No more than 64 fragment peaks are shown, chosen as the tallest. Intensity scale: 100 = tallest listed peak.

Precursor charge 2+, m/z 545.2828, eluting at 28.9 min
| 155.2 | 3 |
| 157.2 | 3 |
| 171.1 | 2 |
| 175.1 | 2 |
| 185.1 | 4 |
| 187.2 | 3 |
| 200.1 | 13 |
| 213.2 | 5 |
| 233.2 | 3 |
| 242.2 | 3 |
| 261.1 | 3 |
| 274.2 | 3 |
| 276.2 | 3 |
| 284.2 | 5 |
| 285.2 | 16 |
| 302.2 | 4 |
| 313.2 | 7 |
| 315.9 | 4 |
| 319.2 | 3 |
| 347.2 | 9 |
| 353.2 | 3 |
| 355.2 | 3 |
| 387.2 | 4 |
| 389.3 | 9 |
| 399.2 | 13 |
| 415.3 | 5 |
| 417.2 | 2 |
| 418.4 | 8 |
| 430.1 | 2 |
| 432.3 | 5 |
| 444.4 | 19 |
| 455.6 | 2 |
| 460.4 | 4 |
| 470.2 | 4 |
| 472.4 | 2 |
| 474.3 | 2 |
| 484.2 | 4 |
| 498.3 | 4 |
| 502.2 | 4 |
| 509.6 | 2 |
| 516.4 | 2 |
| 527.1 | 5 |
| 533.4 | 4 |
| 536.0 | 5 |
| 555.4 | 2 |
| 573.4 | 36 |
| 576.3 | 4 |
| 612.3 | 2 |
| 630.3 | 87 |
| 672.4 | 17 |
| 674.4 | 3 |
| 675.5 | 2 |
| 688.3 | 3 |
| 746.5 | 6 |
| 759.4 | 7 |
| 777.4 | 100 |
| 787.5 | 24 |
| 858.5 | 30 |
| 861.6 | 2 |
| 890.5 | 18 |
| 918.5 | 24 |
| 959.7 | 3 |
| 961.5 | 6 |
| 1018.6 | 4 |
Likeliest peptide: AGAIFPDAAEK - 0.99
Modified residues: none
Chemical formula: C49H76N12O16
Precursor error: +0.8 ppm
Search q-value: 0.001
Order taken from the database: E10-K11
Peak identities: 777.4 y7; 630.3 y6; 890.5 y8; 672.4 b7; 285.2 a4; 200.1 b3; 389.3 y7²⁺; 347.2 y3; 418.4 y4; 759.4 y7-H2O; 313.2 b4; 961.5 y9; 432.3 a5; 533.4 y5; 1018.6 y10; 460.4 b5; 276.2 y2; 612.3 y6-H2O

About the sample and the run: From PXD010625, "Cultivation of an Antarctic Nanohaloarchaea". Experimental condition: run type: fraction series; organism: Candidatus Nanohaloarchaeum antarcticus with Halorubrum lacusprofundi (enrichment co-culture); material: cells (whole cell protein extract); extract: SDS-PAGE gel slice, in-gel trypsin digest; fraction: gel slice 175-315 kDa. Cleavage enzyme: trypsin. The peptides were measured on Orbitrap Fusion Lumos. Expect fragment mass errors of up to 0.5 m/z.